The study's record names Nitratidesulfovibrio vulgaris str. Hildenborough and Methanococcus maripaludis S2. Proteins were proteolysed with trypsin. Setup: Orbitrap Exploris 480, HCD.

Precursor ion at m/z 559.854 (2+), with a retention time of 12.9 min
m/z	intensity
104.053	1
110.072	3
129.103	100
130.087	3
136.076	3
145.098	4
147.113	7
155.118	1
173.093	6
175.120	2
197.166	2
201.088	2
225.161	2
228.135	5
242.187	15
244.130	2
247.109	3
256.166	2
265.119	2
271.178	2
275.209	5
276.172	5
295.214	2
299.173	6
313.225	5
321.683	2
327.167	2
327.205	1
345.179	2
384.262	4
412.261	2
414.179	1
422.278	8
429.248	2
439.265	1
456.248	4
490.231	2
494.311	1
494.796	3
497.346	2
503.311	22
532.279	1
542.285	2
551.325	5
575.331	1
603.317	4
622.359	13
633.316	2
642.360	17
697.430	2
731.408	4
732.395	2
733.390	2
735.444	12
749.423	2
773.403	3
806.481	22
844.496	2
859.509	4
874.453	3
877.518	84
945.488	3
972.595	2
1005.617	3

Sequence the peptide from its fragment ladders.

Precursor: m/z 559.854; charge: 2+; neutral mass: 1117.693 Da.

The y-ion series, read from the C-terminus, with a start of 19.018 (water plus a proton):
y1 147.113: +128.095 = K
y2 275.209: +128.096 = K
y3 422.278: +147.069 = F
y4 551.325: +129.047 = E
y5 622.359: +71.034 = A
y6 735.444: +113.085 = L/I
y7 806.481: +71.037 = A
y8 877.518: +71.037 = A
y9 1005.617: +128.099 = K
From the last y ion to the whole peptide (MH+): 113.08 = L/I

b ions in order from the N-terminus, measured from a proton (1.007):
b2 242.187: +241.180 = a gap that could be K + L/I
b3 313.225: +71.038 = A
b4 384.262: +71.037 = A
b5 497.346: +113.084 = L/I
b7 697.430: +200.084 = a gap that could be A + E
b8 844.496: +147.066 = F
b9 972.595: +128.099 = K
End of the b ladder to MH+ - H2O: 128.10 = K

The peptide comes out as LKAAIAEFKK, calculated mass 1117.686 Da. Telling L from I takes more than these masses.

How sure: 0.99
Interpreted peaks: 147.113 (y1) | 275.209 (y2) | 422.278 (y3) | 551.325 (y4) | 622.359 (y5) | 735.444 (y6) | 806.481 (y7) | 877.518 (y8) | 439.265 (y8^2) | 1005.617 (y9) | 503.311 (y9^2) | 242.187 (b2) | 313.225 (b3) | 384.262 (b4) | 497.346 (b5) | 697.430 (b7) | 844.496 (b8) | 972.595 (b9) | 129.103 (y1-H2O) | 130.087 (y1-NH3) | 859.509 (y8-H2O) | 494.796 (y9-NH3^2) | 225.161 (b2-NH3) | 295.214 (b3-H2O) | 201.088 (int AE) | 256.166 (int AAI) | 271.178 (int KAA) | 276.172 (int FK) | 327.205 (int AAIA)
Probably mixed in: TAATMPTAPTR, charge 2, m/z 559.29; its peaks: 173.093 (b2) | 175.120 (y1) | 244.130 (b3) | 345.179 (b4) | 642.360 (y6) | 773.403 (y7) | 874.453 (y8) | 945.488 (y9)